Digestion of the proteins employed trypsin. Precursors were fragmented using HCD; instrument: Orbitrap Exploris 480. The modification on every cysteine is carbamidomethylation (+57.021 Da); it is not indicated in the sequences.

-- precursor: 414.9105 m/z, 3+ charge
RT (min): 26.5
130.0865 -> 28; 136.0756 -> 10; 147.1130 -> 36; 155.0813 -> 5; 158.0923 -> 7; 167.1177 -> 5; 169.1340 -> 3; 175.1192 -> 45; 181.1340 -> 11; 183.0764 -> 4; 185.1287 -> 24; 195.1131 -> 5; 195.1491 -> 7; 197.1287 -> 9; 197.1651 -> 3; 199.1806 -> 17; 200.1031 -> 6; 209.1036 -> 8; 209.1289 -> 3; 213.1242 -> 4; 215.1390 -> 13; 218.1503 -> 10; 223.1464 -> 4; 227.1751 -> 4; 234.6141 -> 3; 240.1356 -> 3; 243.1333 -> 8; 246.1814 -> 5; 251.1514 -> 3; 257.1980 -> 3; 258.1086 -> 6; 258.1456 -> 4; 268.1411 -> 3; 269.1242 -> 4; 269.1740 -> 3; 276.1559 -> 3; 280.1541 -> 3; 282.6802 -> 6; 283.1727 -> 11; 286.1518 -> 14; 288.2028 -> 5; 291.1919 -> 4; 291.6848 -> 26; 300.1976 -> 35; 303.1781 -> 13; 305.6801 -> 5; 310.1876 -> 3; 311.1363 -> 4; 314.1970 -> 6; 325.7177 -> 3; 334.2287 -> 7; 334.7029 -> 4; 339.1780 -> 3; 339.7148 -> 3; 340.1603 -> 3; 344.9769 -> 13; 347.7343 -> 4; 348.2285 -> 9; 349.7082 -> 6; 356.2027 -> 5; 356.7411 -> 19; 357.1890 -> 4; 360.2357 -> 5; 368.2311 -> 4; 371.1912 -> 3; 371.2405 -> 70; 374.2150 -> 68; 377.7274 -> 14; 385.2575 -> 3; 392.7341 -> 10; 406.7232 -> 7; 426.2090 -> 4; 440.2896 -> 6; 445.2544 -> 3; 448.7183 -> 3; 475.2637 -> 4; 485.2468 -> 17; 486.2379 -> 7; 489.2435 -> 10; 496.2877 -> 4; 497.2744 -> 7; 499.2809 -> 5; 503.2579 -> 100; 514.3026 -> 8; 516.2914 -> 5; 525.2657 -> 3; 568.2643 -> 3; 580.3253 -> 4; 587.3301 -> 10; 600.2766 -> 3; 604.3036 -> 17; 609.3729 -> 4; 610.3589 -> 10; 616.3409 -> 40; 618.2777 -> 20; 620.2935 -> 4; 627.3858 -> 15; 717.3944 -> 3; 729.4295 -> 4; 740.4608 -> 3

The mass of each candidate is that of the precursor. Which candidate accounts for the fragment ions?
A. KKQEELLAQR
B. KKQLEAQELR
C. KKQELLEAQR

Option C. b and y ion matches: 7 for A, 9 for B and 12 for C.

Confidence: high, 99%
Marked peaks: 158.0923 (y1-NH3), 175.1192 (y1), 257.1980 (b2), 286.1518 (y2-NH3), 303.1781 (y2), 305.6801 (b5-NH3^2+), 314.1970 (b5^2+), 356.2027 (y3-H2O), 357.1890 (y3-NH3), 368.2311 (b3-NH3), 371.1912 (int. QEL), 374.2150 (y3), 385.2575 (b3), 485.2468 (y4-H2O), 486.2379 (y4-NH3), 496.2877 (b4-H2O), 497.2744 (b4-NH3), 503.2579 (y4), 514.3026 (b4), 609.3729 (b5-H2O), 610.3589 (b5-NH3), 616.3409 (y5), 627.3858 (b5), 729.4295 (y6), 740.4608 (b6)